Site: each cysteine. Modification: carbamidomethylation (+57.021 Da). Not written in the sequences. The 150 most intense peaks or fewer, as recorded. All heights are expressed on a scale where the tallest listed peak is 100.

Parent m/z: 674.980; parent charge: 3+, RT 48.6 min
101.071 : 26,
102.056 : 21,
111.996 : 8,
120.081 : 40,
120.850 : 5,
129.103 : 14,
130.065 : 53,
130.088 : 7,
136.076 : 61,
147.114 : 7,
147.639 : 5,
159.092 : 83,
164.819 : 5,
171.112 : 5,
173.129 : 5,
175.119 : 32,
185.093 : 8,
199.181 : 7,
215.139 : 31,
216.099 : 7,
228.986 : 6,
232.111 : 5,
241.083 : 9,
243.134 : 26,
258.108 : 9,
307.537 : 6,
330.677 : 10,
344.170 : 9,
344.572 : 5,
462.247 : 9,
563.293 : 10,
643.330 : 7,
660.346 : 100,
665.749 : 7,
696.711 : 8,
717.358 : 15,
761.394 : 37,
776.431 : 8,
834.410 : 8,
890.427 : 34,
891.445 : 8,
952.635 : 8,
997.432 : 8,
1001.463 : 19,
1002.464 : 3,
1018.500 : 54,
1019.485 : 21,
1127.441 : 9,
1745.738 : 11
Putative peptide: LEENSM[+15.9949]WVQETPTTWR (prob. 0.99)
Modifications: oxidation on M6; Formula: C88H131N23O30S; Monoisotopic mass: 2021.9153 Da; Explained intensity: 53%; Cleavages seen: 7 of 15; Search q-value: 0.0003
Peak annotations: {"101.071": "immonium Q", "102.056": "immonium E", "159.092": "immonium W", "175.119": "y1", "215.139": "a2", "243.134": "b2", "258.108": "internal-QE", "330.677": "y5²⁺", "344.170": "y2-NH3", "462.247": "y3", "563.293": "y4", "660.346": "y5", "761.394": "y6", "1001.463": "y8-NH3", "1002.464": "y8-NH3 isotope", "1018.500": "y8"}

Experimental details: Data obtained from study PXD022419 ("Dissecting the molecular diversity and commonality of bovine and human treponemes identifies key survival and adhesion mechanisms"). The digest was prepared with trypsin. Source instrument: Q Exactive.